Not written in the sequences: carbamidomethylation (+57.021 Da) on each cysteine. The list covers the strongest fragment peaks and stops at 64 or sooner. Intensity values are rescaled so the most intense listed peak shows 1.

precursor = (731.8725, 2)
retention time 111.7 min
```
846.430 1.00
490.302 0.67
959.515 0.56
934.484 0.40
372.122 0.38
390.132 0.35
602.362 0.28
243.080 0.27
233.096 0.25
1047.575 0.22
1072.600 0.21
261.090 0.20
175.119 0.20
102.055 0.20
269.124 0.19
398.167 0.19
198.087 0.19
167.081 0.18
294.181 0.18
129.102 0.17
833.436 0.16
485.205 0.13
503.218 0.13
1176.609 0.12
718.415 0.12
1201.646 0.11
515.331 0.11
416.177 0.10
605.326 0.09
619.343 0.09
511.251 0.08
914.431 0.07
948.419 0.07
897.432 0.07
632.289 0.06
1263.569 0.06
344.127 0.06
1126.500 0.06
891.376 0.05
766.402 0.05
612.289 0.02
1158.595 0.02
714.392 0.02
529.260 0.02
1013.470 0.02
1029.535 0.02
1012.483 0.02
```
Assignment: GGTAELTDIDPVFK
Posterior probability: 0.99
Lower-ranked matches: none
Modified residues: none
Elemental formula: C65H103N15O23
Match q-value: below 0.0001
Source protein: Transthyretin-like family protein (ttr-45, Q2EEM8)
Location: 70-83
Taxon: Caenorhabditis elegans
Measured neutral mass: 1461.730 Da
Residues whose order the peaks leave open: G1-A4, P11-V12, F13-K14
Ions assigned: [(490.30, "y4"), (934.48, "y8"), (1047.58, "y9"), (102.06, "immonium E"), (269.12, "b4-18"), (398.17, "b5-18"), (198.09, "b3-18"), (294.18, "y2"), (129.10, "y1-18"), (833.44, "y7"), (1176.61, "y10"), (718.42, "y6"), (416.18, "b5"), (605.33, "y5"), (511.25, "b6-18"), (612.29, "b7-18"), (1158.60, "y10-18"), (529.26, "b6")]

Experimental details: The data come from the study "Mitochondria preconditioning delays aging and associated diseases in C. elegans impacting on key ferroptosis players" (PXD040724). The biological source of the sample is Caenorhabditis elegans. Sample conditions: material: whole worms; extract: tryptic digest of worm lysate. Enzyme: trypsin. Data acquired on Q Exactive.